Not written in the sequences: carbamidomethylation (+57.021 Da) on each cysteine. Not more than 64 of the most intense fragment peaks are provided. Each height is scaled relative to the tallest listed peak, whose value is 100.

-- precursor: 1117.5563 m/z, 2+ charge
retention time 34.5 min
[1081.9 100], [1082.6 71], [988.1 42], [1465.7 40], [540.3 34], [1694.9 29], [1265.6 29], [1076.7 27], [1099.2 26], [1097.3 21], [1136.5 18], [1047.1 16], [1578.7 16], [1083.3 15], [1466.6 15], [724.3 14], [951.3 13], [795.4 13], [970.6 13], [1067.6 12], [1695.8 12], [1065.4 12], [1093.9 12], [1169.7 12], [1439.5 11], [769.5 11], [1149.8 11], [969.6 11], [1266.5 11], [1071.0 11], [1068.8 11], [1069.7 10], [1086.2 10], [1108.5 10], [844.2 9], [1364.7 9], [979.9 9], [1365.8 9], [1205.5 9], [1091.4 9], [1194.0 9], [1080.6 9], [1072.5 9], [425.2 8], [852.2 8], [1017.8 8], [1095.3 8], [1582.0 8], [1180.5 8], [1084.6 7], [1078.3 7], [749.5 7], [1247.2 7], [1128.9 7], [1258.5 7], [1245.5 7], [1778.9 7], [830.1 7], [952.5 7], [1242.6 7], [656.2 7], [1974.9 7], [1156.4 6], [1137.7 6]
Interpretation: VCPVEAITVENNLAAIDYDK, very high, 99%
Molecular formula: C97H156N24O34S
Calculated mass: 2233.0936 Da
Mass error: +2.0 ppm
Matched intensity: 41%
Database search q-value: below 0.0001
Protein: Ion-translocating oxidoreductase complex subunit B (rnfB, A0AAC9QY06)
Protein's organism: Eubacterium limosum
Order not shown by the fragments: V1-C2, P3-V4, E5-A6, N11-L13, A15-I16, Y18-K20
Labelled peaks: y3 = 425.2, y4 = 540.3, y6 = 724.3, y7 = 795.4, y10 = 1136.5, y11 = 1265.6, y12 = 1364.7, y13 = 1465.7, y14 = 1578.7, y16 = 1778.9, y18 = 1974.9, y18^2+ = 988.1, b6 = 656.2, b7 = 769.5, b9 = 969.6, b16 = 1694.9, b9-H2O = 951.3, b10-H2O = 1080.6, precursor-H2O^2+ = 1108.5, b9-H2O isotope = 952.5, y10 isotope = 1137.7, y11 isotope = 1266.5, y12 isotope = 1365.8, y13 isotope = 1466.6, b16 isotope = 1695.8

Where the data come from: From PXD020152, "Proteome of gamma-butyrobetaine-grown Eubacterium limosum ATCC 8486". Derived from Eubacterium limosum. Experimental condition: strain: ATCC 8486; genome: CP019962.1; material: cells; treatment: gamma-butyrobetaine as growth substrate; dose: 50 mM; medium: defined anaerobic low salt medium. enzyme=trypsin. Recorded on Orbitrap Fusion. Fragments were measured at unit resolution, so match them within 0.5 m/z.